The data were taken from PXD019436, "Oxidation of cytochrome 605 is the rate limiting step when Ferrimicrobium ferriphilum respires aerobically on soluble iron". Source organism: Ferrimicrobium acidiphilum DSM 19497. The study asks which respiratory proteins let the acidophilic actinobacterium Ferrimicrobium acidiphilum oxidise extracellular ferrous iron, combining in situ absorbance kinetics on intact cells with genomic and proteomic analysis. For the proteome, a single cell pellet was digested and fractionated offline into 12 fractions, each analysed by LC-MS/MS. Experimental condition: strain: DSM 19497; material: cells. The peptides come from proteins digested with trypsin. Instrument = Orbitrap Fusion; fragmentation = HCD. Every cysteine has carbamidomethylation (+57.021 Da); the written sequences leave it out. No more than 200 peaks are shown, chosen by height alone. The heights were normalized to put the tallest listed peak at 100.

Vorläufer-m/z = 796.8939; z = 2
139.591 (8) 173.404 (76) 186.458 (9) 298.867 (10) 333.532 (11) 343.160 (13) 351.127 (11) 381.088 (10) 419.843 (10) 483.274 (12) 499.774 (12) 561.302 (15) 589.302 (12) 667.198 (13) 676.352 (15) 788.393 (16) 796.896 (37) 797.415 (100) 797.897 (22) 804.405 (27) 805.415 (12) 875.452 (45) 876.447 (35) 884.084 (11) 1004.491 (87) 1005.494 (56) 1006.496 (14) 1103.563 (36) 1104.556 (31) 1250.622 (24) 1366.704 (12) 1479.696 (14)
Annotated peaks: 676.352 y6, 804.405 y7 +Q, 875.452 y8 +A, 1004.491 y9 +E, 1103.563 y10 +V, 1250.622 y11 +F, 1479.696 y14 +GGD, 343.160 b4, 589.302 b6 +FV, 561.302 a6, 788.393 precursor-NH3++, 796.896 precursor++, 805.415 y7 isotope, 1005.494 y9 isotope, 1006.496 y9 2nd isotope
Peptide: IGGDFVEAQADETLK (prob. 99%)
Calculated monoisotopic mass: 1591.7730 Da
Error: +0.2 ppm
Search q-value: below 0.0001
Neutral mass: 1591.773 Da
Cleavage: one end was not made by the enzyme
Residues whose order the peaks leave open: G2-D4, A10-K15